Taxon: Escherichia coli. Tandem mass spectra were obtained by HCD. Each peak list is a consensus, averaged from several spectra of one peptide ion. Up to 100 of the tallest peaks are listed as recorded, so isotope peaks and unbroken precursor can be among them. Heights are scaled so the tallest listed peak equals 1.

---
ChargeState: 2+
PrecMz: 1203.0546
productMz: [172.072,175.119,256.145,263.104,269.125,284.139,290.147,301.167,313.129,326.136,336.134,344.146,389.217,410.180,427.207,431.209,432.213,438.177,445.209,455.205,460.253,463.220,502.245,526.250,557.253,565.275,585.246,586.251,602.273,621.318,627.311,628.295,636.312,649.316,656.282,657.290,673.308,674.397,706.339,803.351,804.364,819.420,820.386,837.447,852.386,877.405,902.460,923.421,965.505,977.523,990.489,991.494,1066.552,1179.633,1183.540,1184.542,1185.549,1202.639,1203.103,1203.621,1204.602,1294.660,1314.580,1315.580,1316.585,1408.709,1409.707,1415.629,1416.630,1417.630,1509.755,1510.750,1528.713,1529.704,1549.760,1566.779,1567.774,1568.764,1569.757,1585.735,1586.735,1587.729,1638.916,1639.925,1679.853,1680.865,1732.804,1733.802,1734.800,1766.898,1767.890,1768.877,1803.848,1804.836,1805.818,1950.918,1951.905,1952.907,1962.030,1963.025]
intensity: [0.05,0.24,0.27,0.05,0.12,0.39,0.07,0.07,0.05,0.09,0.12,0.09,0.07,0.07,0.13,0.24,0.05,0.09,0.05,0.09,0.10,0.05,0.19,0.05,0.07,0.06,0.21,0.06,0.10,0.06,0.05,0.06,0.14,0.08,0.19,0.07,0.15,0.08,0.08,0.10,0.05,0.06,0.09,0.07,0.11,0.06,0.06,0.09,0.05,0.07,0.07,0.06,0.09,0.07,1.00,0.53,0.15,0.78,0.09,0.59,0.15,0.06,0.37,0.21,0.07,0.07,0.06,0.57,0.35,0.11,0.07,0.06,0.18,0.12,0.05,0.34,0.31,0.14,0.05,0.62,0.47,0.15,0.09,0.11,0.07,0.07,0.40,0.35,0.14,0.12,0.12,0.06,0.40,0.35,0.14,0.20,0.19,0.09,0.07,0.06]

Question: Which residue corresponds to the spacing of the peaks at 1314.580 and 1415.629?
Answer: The spacing comes out at 101.049. That corresponds to threonine (T), residue mass 101.048.

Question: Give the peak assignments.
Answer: {"1183.54": "y10", "1585.74": "y14", "1415.63": "y12", "1184.54": "y10 13C", "1586.74": "y14 13C", "1732.80": "y15", "1803.85": "y16", "284.14": "internal PW", "1314.58": "y11", "1416.63": "y12 13C", "1733.80": "y15 13C", "1804.84": "y16 13C", "256.15": "internal PW-CO", "175.12": "y1", "431.21": "internal PWF", "585.25": "b5-NH3", "1315.58": "y11 13C", "1950.92": "y17", "502.25": "internal PWFA", "1951.91": "y17 13C", "656.28": "b6-NH3", "1528.71": "y13", "1587.73": "y14 13C2", "673.31": "b6", "1185.55": "y10 13C2", "1805.82": "y16 13C2", "1734.80": "y15 13C2", "636.31": "y5", "427.21": "a4", "1529.70": "y13 13C", "269.13": "b3", "852.39": "y7", "1417.63": "y12 13C2", "803.35": "b7-NH3", "602.27": "b5", "820.39": "b7", "438.18": "b4-NH3", "923.42": "y8", "455.21": "b4", "1952.91": "y17 13C2", "649.32": "internal PWFAF", "706.34": "internal PWFAFG", "389.22": "internal AFGL", "990.49": "b9", "657.29": "b6-NH3 13C", "1316.59": "y11 13C2", "877.41": "b8", "991.49": "b9 13C", "586.25": "b5-NH3 13C", "565.28": "y4", "432.21": "internal PWF 13C", "172.07": "b2", "804.36": "b7-NH3 13C"}

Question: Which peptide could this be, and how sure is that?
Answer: GNPWFAFGLTMPYASEANFER
Certainty: 0.99
Could also be: n/a